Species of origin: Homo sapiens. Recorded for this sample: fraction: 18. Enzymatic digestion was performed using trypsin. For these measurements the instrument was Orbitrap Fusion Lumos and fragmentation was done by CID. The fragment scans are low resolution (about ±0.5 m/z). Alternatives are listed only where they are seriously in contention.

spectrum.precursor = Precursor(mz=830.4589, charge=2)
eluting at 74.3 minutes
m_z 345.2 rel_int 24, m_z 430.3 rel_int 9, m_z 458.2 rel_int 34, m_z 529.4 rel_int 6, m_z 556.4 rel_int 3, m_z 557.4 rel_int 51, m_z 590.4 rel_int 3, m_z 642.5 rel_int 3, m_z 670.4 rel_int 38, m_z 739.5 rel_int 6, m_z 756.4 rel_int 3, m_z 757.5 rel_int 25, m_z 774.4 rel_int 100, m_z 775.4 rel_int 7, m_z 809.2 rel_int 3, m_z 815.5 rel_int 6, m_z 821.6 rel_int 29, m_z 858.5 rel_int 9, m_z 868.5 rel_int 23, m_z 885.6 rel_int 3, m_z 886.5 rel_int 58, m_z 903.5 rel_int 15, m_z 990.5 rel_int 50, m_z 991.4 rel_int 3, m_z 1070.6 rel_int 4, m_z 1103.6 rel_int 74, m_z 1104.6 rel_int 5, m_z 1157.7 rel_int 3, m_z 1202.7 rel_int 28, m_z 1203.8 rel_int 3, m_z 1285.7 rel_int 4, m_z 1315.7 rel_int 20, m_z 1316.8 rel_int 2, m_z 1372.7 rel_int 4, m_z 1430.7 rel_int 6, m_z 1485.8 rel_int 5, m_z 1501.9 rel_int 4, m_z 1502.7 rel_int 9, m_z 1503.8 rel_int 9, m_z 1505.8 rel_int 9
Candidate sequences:
  [TMT6plex]-DLVLSEPSSQSLR, probability 99%
Precursor error: -0.6 ppm
Matched intensity: 93%
Bond coverage: 11 of 12
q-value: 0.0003
Source protein: Collagen alpha-1(VII) chain (COL7A1, Q02388)
Residues: 237-249
Order not shown by the fragments: P7-S8
Labelled peaks: 590.4 y5, 774.4 y7 +PS, 903.5 y8 +E, 990.5 y9 +S, 1103.6 y10 +L, 1202.7 y11 +V, 1315.7 y12 +L, 345.2 b1 +[TMT6plex]-D, 458.2 b2 +L, 557.4 b3 +V, 670.4 b4 +L, 757.5 b5 +S, 886.5 b6 +E, 1070.6 b8 +PS, 1157.7 b9 +S, 1285.7 b10 +Q, 1372.7 b11 +S, 1485.8 b12 +L, 756.4 y7-H2O, 885.6 y8-H2O, 739.5 b5-H2O, 868.5 b6-H2O, 430.3 a2, 529.4 a3, 642.5 a4, 858.5 a6, 821.6 parent-H2O 2+, 775.4 y7 M+1, 991.4 y9 M+1, 1104.6 y10 M+1, 1203.8 y11 M+1, 1316.8 y12 M+1